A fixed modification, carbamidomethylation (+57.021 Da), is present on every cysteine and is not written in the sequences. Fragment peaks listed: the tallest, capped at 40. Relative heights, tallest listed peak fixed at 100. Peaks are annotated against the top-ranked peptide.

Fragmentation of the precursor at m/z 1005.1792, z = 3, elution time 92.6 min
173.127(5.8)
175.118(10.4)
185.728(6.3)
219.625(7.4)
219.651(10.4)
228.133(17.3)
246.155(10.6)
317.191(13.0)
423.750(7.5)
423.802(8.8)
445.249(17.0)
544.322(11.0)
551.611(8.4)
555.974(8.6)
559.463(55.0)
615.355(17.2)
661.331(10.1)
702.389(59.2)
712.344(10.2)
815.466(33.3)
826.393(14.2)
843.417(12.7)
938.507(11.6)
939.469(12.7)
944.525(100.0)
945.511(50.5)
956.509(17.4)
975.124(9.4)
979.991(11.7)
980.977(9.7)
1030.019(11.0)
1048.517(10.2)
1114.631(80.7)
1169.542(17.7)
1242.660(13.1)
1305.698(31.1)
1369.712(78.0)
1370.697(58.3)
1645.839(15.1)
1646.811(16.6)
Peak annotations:
mz,ion
175.118,y1 +R
246.155,y2 +A
317.191,y3 +A
445.249,y4 +Q
544.322,y5 +V
615.355,y6 +A
702.389,y7 +S
815.466,y8 +L
944.525,y9 +Q[+0.9840]
1114.631,y11 +GI
1242.660,y12 +Q
1645.839,y16
979.991,y19++ +QNA
228.133,b2 +VQ
843.417,b8
956.509,b9 +I
826.393,b8-NH3
938.507,b9-H2O
939.469,b9-NH3
Candidate: VQNTSLEAIVQNASSDNQGIQ[+0.9840]LSAVQAAR (prob. 99%)
Calculated mass: 3012.5112 Da; Error: +1.5 ppm; Order not shown by the fragments: V1-Q2, N3-A8, Q11-A13, S14-N17, G19-I20

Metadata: Derived from Homo sapiens. Sample details: strain: NB4; material: cells; medium: RPMI-1640; method: label-free nanoLC-MS/MS, Q Exactive, Top10 HCD. Proteins were digested with trypsin. Dissociation method: HCD.